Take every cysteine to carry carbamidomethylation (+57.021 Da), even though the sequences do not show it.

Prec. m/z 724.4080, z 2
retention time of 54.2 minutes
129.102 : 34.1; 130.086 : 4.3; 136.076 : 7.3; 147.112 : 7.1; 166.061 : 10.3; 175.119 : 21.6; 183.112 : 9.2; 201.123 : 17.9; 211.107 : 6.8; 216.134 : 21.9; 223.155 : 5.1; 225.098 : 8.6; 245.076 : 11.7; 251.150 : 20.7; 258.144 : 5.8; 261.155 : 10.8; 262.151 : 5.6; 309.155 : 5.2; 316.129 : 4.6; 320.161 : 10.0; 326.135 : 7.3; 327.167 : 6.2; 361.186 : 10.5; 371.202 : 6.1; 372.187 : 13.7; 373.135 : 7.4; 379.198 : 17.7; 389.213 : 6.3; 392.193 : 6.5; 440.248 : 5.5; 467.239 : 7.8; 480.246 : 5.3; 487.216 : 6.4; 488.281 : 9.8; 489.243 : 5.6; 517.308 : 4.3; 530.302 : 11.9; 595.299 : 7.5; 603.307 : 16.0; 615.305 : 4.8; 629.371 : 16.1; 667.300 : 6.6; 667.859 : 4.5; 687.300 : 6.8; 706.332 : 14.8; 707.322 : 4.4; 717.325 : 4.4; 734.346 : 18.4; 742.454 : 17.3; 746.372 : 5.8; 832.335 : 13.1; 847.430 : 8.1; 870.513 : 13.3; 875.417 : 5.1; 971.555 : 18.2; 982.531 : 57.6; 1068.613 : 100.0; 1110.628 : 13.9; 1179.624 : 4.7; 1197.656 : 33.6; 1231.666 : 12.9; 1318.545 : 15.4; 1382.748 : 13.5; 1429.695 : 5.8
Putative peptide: IHSKPFTSVYIR
Chance of being right: 90%
Modified residues: none
Elemental formula: C68H106N18O17
Precursor mass error: +2.1 ppm
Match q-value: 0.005
Stretches of unproven order: P5-I11
Peak annotations:
129.102 : 34.1 unassigned; 130.086 : 4.3 unassigned; 136.076 : 7.3 Imm-Y; 147.112 : 7.1 unassigned; 166.061 : 10.3 unassigned; 175.119 : 21.6 y1; 183.112 : 9.2 unassigned; 201.123 : 17.9 unassigned; 211.107 : 6.8 unassigned; 216.134 : 21.9 unassigned; 223.155 : 5.1 a2; 225.098 : 8.6 unassigned; 245.076 : 11.7 unassigned; 251.150 : 20.7 b2; 258.144 : 5.8 unassigned; 261.155 : 10.8 unassigned; 262.151 : 5.6 unassigned; 309.155 : 5.2 unassigned; 316.129 : 4.6 unassigned; 320.161 : 10.0 unassigned; 326.135 : 7.3 unassigned; 327.167 : 6.2 unassigned; 361.186 : 10.5 unassigned; 371.202 : 6.1 unassigned; 372.187 : 13.7 unassigned; 373.135 : 7.4 unassigned; 379.198 : 17.7 unassigned; 389.213 : 6.3 unassigned; 392.193 : 6.5 unassigned; 440.248 : 5.5 unassigned; 467.239 : 7.8 unassigned; 480.246 : 5.3 unassigned; 487.216 : 6.4 unassigned; 488.281 : 9.8 unassigned; 489.243 : 5.6 unassigned; 517.308 : 4.3 unassigned; 530.302 : 11.9 unassigned; 595.299 : 7.5 unassigned; 603.307 : 16.0 unassigned; 615.305 : 4.8 unassigned; 629.371 : 16.1 unassigned; 667.300 : 6.6 unassigned; 667.859 : 4.5 y11(2+); 687.300 : 6.8 unassigned; 706.332 : 14.8 unassigned; 707.322 : 4.4 unassigned; 717.325 : 4.4 unassigned; 734.346 : 18.4 unassigned; 742.454 : 17.3 unassigned; 746.372 : 5.8 unassigned; 832.335 : 13.1 unassigned; 847.430 : 8.1 unassigned; 870.513 : 13.3 unassigned; 875.417 : 5.1 unassigned; 971.555 : 18.2 unassigned; 982.531 : 57.6 y8; 1068.613 : 100.0 unassigned; 1110.628 : 13.9 y9; 1179.624 : 4.7 unassigned; 1197.656 : 33.6 y10; 1231.666 : 12.9 unassigned; 1318.545 : 15.4 unassigned; 1382.748 : 13.5 unassigned; 1429.695 : 5.8 unassigned
Looks chimeric with: SKYPTQLVLNQR (2+, m/z 723.91): b2 216.134, b3 379.198, y4 530.302, y5 629.371, y6 742.454, y7 870.513, y8 971.555, y9 1068.613

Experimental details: Sample conditions: organism: Cuerna striata; material: spermatostyles (pooled from several males); extract: SDS-PAGE gel slice, in-gel tryptic digest; fraction: gel slice 3. Protease used: trypsin. The mass spectrometer used for acquisition was Orbitrap Fusion Lumos.